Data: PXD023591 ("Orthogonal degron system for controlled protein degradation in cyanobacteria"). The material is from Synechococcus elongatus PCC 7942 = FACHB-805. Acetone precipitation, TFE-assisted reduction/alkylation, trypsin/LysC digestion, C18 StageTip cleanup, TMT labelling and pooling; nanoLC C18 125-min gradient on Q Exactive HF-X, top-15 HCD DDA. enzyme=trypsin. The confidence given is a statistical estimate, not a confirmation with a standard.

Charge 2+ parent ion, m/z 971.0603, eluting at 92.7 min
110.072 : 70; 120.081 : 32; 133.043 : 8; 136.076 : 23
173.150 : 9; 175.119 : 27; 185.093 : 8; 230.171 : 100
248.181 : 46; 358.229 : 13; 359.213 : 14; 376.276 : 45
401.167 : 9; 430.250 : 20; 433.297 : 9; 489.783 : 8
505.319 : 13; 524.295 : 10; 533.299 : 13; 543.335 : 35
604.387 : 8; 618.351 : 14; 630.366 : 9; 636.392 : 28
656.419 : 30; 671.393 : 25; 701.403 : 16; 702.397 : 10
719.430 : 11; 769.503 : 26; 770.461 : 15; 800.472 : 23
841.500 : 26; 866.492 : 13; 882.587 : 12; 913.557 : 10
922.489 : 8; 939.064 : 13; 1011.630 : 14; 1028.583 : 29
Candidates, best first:
1. [TMT6plex]-EALILLEFM[Oxidation]PYK[TMT6plex] (99%)
Formula: C87[13C]8H151N15[15N]2O23S
Precursor error: -2.0 ppm
Explained intensity: 47%
Source protein: Large ribosomal subunit protein uL22 (rplV, Q31L12)
Location: 37-48
Taxon: Synechococcus elongatus
Neutral mass: 1940.106 Da
Stretches of unproven order: F8-M9, P10-Y11
Assignments: 376.276 = y1; 636.392 = y3; 359.213 = b1; 430.250 = b2; 543.335 = b3; 656.419 = b4; 769.503 = b5; 882.587 = b6; 1011.630 = b7; 719.430 = y4-CH4SO; 939.064 = prec-CH4SO²⁺; 120.081 = imm. F; 136.076 = imm. Y; 230.171 = tag ion
Looks chimeric with: [TMT6plex]-VTAEAVLDPSTDEVLAEAGQDINEDLANRIEK[TMT6plex] (4+), giving 505.319 = y2; 630.366 = b4; 701.403 = b5; 800.472 = b6; 913.557 = b7; 1028.583 = b8